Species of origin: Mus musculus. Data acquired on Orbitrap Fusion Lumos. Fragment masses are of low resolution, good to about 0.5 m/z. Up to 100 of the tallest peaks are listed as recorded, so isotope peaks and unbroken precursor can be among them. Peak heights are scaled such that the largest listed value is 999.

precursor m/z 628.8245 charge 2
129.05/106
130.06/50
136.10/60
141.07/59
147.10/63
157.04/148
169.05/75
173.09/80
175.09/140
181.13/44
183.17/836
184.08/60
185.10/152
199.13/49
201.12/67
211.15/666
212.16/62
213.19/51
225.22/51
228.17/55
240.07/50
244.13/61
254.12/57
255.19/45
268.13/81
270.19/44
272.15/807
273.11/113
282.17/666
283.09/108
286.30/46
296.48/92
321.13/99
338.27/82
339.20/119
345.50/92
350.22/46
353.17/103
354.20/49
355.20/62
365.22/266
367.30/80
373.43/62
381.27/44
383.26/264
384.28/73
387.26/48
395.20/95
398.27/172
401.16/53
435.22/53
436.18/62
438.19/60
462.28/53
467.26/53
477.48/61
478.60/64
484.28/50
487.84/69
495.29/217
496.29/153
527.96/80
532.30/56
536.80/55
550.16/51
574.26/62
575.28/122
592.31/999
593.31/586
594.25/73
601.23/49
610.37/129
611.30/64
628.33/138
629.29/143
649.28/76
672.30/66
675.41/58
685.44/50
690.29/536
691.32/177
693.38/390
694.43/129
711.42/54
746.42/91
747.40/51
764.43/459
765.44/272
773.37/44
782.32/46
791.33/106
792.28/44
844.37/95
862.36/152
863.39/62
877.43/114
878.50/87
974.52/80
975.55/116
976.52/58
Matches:
* LAPLATPPGS(ph)PR 99%
Matched intensity: 46% | From protein: Voltage-gated potassium channel KCNC3 (Kcnc3, Q63959) | Residues: 745-756 | Species: Mus musculus | Stretches of unproven order: L1-A2, P7-S10
Peaks accounted for: 157.04 = a(2) or y(1)-H2O | 175.09 = y(1) | 185.10 = b(2) | 272.15 = y(2) | 282.17 = b(3) | 367.30 = a(4) | 395.20 = b(4) | 398.27 = y(4)-H3PO4 | 495.29 = y(5)-H3PO4 | 592.31 = y(6)-H3PO4 | 672.30 = y(6)-H2O | 690.29 = y(6) | 691.32 = y(6) M+1 | 693.38 = y(7)-H3PO4 | 694.43 = y(7)-H3PO4 M+1 | 764.43 = y(8)-H3PO4 | 765.44 = y(8)-H3PO4 M+1 | 773.37 = y(7)-H2O | 791.33 = y(7) | 792.28 = y(7) M+1 | 844.37 = y(8)-H2O | 862.36 = y(8) | 863.39 = y(8) M+1 | 877.43 = y(9)-H3PO4 | 974.52 = y(10)-H3PO4 | 975.55 = y(9) | 976.52 = y(9) M+1